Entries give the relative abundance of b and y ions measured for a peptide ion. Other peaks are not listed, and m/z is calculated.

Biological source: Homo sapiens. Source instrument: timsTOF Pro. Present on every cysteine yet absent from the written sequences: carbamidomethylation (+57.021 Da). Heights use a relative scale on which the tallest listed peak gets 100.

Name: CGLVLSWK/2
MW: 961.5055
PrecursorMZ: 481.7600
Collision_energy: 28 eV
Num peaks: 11
331.143 100 b3
333.192 36 y2
420.224 43 y3
430.212 51 b4
533.308 65 y4
543.296 37 b5
630.328 40 b6
632.377 62 y5
745.461 19 y6
802.482 63 y7
816.407 34 b7

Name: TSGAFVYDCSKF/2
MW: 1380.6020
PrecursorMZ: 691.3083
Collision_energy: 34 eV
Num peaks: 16
246.108 68 b3
294.181 30 y2
317.146 20 b4
381.213 32 y3
464.214 28 b5
541.244 25 y4
563.282 49 b6
656.271 100 y5
726.346 23 b7
819.334 47 y6
841.373 12 b8
918.403 32 y7
1065.471 27 y8
1136.508 40 y9
1193.530 26 y10
1280.562 22 y11

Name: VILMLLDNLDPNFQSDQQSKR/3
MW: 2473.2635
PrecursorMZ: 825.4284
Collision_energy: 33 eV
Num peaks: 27
213.160 33 b2
303.214 32 y2
323.685 28 y5 2+
326.244 30 b3
457.284 65 b4
518.305 20 y4
570.368 39 b5
646.363 29 y5
667.826 100 y11 2+
683.452 15 b6
725.339 32 y12 2+
761.390 13 y6
781.882 39 y13 2+
798.479 18 b7
838.903 24 y14 2+
848.422 29 y7
896.416 46 y15 2+
912.522 24 b8
952.958 58 y16 2+
976.481 19 y8
1009.500 46 y17 2+
1075.021 39 y18 2+
1123.549 12 y9
1131.563 9 y19 2+
1140.633 3 b10
1334.645 23 y11
1449.672 9 y12